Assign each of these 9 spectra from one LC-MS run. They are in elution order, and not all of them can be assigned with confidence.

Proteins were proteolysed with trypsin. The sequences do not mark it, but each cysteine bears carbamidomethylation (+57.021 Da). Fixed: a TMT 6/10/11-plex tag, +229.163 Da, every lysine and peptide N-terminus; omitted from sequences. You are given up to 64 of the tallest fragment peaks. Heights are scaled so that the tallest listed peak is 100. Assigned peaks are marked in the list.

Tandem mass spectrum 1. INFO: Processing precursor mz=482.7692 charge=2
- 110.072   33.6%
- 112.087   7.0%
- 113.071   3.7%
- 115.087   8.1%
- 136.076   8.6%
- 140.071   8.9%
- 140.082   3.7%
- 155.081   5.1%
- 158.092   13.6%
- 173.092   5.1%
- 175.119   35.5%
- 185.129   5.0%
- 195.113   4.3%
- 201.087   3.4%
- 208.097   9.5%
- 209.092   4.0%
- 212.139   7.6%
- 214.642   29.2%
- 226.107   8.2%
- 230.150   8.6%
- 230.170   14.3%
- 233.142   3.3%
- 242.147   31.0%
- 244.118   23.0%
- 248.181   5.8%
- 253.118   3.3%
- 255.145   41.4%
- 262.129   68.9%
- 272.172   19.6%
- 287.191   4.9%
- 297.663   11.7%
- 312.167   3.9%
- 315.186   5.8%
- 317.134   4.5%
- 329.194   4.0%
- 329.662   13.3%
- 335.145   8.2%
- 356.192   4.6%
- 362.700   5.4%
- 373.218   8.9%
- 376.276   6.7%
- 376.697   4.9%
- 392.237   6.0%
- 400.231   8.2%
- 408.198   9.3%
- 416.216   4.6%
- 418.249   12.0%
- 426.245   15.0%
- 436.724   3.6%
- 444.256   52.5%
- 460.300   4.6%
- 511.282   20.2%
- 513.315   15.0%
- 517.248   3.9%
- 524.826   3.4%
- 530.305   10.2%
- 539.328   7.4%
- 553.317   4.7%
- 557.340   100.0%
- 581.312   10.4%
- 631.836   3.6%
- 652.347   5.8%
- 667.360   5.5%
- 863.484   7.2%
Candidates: no confident match

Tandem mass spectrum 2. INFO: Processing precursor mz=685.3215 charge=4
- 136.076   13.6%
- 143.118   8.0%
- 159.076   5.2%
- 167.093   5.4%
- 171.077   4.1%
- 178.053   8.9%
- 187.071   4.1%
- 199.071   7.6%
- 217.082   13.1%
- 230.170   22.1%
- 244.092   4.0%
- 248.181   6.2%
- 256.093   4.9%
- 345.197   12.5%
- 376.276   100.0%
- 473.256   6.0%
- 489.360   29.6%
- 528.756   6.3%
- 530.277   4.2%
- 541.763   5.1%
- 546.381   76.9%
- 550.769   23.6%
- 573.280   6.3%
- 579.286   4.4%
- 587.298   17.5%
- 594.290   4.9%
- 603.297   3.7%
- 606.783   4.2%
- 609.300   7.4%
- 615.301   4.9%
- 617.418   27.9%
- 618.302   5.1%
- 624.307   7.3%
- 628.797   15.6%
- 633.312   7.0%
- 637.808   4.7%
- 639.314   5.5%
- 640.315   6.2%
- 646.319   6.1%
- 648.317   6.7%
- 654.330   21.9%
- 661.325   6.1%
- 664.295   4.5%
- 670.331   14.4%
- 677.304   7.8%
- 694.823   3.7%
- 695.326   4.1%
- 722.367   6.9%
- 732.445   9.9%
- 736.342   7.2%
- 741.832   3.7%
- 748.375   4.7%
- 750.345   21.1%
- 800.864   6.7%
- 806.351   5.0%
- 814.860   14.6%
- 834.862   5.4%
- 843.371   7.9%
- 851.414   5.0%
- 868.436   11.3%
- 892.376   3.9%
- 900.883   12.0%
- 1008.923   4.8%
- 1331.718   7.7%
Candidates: unknown

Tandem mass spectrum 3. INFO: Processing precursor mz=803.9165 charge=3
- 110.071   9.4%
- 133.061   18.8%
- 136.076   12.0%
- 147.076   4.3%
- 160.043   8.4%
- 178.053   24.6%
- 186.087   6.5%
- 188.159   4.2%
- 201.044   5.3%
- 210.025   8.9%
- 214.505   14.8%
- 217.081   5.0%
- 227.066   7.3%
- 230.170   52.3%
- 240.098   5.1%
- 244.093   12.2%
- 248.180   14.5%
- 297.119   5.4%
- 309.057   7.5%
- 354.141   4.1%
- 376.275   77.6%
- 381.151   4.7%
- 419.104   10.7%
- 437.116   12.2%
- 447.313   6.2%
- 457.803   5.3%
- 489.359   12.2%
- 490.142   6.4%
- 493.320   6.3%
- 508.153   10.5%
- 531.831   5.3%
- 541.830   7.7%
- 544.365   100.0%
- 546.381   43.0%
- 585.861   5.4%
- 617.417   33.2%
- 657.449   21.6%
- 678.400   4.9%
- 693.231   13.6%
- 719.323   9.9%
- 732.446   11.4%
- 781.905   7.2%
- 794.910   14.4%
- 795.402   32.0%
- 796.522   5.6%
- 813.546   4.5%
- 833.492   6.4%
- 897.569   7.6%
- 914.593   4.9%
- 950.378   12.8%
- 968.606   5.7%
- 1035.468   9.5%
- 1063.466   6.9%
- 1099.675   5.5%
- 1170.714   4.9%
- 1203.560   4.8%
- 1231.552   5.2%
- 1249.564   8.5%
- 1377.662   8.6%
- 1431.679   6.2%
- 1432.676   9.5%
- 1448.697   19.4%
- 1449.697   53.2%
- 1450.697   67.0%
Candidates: no confident match

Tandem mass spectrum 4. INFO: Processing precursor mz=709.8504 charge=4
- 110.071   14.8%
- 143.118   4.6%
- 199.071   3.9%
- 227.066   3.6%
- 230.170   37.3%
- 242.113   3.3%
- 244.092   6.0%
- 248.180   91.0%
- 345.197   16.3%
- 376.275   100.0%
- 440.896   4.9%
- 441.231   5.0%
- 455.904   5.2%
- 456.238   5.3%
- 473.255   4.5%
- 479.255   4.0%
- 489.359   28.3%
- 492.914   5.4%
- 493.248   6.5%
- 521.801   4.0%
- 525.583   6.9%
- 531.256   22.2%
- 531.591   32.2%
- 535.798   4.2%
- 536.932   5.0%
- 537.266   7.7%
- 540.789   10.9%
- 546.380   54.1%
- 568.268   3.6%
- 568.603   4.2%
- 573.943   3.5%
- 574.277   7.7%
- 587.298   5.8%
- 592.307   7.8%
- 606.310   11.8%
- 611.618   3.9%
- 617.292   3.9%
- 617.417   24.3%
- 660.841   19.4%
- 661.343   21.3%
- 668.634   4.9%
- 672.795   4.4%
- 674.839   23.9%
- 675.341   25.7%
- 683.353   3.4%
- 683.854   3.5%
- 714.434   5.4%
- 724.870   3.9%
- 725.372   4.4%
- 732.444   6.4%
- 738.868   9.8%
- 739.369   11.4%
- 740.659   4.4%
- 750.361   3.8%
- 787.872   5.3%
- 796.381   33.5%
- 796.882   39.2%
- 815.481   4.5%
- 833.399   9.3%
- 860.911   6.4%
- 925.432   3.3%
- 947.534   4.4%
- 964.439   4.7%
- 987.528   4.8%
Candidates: unidentified

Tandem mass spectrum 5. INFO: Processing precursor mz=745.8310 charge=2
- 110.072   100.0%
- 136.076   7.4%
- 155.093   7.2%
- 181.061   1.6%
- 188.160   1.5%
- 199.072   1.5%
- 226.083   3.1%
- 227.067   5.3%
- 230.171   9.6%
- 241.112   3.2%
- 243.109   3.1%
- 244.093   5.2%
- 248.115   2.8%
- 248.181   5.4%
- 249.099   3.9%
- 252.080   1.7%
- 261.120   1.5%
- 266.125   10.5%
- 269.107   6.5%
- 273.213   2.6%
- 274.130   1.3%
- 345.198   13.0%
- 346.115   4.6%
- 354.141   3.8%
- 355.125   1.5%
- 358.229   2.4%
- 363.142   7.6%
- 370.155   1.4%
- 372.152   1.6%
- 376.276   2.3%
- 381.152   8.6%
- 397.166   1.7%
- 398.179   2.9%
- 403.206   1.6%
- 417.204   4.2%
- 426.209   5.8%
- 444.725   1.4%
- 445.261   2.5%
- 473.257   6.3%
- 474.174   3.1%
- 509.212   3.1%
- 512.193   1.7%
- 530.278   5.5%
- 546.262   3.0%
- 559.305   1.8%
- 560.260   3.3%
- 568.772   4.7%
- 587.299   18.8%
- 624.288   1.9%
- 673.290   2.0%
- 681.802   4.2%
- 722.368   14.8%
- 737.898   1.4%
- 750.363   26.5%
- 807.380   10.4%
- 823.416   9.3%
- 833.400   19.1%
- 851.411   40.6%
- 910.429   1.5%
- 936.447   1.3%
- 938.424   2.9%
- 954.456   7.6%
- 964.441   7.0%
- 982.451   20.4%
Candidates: unknown

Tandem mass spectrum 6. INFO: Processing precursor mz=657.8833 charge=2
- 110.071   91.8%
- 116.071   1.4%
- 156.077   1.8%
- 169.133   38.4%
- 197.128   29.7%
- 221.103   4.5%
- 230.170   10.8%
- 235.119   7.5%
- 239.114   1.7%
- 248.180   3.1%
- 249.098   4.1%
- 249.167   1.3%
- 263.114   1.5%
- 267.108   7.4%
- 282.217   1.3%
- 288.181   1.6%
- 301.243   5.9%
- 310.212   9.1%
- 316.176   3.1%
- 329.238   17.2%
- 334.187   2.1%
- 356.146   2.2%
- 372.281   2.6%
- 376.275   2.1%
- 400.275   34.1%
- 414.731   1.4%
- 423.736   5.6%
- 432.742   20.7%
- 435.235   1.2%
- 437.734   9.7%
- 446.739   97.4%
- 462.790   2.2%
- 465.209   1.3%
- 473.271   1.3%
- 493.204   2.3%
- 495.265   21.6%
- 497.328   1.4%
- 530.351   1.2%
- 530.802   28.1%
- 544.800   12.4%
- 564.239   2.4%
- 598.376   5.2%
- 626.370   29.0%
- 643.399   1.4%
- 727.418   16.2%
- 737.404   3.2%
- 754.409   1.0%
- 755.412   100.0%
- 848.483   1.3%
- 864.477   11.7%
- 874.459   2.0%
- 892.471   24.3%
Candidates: not identified

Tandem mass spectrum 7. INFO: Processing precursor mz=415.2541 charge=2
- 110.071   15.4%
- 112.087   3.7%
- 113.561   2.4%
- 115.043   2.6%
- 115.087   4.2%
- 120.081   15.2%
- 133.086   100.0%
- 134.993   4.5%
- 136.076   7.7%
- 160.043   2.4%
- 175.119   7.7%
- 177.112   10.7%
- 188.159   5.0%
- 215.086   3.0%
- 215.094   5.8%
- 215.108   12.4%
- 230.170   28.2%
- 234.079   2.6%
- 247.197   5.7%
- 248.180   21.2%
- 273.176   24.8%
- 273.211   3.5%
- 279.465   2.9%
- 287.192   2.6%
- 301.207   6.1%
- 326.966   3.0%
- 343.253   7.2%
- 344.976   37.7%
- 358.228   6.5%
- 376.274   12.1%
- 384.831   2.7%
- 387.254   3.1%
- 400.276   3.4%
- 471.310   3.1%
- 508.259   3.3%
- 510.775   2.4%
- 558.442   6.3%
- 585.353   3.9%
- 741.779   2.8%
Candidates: unknown

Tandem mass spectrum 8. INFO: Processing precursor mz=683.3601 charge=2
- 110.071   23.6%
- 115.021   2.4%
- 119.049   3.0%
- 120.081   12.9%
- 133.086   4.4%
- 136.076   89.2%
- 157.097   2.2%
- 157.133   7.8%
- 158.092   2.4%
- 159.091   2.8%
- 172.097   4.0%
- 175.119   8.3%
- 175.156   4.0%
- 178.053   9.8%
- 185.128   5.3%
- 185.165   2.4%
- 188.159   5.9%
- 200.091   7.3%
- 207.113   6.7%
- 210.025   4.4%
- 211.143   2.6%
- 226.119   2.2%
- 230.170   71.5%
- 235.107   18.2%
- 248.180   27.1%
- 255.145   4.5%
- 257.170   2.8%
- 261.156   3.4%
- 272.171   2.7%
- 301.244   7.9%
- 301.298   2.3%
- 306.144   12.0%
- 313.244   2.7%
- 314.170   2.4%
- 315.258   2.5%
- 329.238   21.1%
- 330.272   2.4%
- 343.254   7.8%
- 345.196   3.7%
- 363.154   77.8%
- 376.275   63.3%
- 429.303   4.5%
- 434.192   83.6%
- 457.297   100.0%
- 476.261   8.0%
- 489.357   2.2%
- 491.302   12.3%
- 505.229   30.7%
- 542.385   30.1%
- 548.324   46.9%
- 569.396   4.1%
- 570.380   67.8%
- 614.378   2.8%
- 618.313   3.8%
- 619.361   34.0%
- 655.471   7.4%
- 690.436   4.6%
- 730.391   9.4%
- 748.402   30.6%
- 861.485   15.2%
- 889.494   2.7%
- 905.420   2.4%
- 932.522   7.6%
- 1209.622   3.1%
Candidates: unknown

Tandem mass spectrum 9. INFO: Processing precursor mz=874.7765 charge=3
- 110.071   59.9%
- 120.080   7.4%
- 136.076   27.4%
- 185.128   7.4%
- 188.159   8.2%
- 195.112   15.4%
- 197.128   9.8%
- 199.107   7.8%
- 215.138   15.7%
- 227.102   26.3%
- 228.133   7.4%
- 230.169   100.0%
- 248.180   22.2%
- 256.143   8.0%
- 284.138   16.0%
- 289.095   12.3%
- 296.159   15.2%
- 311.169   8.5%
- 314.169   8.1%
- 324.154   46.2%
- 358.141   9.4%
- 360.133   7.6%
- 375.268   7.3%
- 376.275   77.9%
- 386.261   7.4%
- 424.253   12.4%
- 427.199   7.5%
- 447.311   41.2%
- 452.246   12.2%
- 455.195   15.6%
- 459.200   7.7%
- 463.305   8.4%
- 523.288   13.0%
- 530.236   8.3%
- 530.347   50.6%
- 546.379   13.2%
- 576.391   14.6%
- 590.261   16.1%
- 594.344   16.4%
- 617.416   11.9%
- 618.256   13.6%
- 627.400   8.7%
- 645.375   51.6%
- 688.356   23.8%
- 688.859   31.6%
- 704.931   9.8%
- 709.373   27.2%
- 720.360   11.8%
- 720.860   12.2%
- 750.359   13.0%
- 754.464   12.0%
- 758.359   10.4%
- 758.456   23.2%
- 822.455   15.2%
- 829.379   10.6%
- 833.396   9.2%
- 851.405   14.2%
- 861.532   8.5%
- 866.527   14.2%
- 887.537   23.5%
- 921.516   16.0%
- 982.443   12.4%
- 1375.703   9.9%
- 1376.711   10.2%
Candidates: unknown